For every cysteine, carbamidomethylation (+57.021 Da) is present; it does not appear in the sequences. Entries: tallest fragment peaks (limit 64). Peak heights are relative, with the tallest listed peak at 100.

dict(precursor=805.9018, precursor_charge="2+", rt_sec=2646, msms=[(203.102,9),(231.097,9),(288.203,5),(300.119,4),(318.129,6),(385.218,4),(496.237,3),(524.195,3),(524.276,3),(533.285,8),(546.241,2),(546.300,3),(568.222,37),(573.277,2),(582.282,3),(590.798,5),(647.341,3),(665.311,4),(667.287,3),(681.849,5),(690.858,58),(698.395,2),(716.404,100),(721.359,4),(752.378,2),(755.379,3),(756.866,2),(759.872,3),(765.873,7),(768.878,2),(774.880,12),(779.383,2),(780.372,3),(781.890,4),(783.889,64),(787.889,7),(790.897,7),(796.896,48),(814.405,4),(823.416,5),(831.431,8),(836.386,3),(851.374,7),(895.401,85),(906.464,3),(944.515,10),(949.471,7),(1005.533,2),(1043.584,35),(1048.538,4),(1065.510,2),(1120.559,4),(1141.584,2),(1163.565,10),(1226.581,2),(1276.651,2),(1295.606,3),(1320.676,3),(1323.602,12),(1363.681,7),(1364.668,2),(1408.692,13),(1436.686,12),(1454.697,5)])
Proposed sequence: TESIDVLDGLGSNIR with a sodium ion in place of a proton (+21.982 Da); the site is not settled - 90%
Protein match: NADH-ubiquinone oxidoreductase 78 kDa subunit, mitochondrial (CTHT_0005960, G0RYA1)
Position in protein: 260-274
Measured neutral mass: 1609.789 Da
Ion assignments: 203.102 = a2 | 231.097 = b2 | 288.203 = y2 | 300.119 = b3-H2O | 318.129 = b3 | 385.218 = y3-NH3 | 546.300 = y5 | 568.222 = b5 | 582.282 = y11-NH3++ | 590.798 = y11++ | 647.341 = y12++ | 667.287 = b6 | 681.849 = y13-H2O++ | 690.858 = y13++ | 698.395 = y7-H2O | 716.404 = y7 | 752.378 = a7 | 755.379 = y14++ | 780.372 = b7 | 796.896 = precursor-H2O++ | 814.405 = y8-NH3 | 831.431 = y8 | 895.401 = b8 | 944.515 = y9 | 1043.584 = y10 | 1065.510 = b10 | 1163.565 = y11-NH3 | 1276.651 = y12-NH3 | 1295.606 = a13 | 1323.602 = b13 | 1363.681 = y13-NH3 | 1408.692 = a14 | 1436.686 = b14

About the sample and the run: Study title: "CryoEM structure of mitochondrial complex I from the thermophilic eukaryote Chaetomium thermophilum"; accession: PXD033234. The biological source of the sample is Thermochaetoides thermophila. Sample details: material: purified mitochondrial complex I. The sample was digested using trypsin. The spectra come from Orbitrap Fusion Lumos, and fragmentation was by HCD.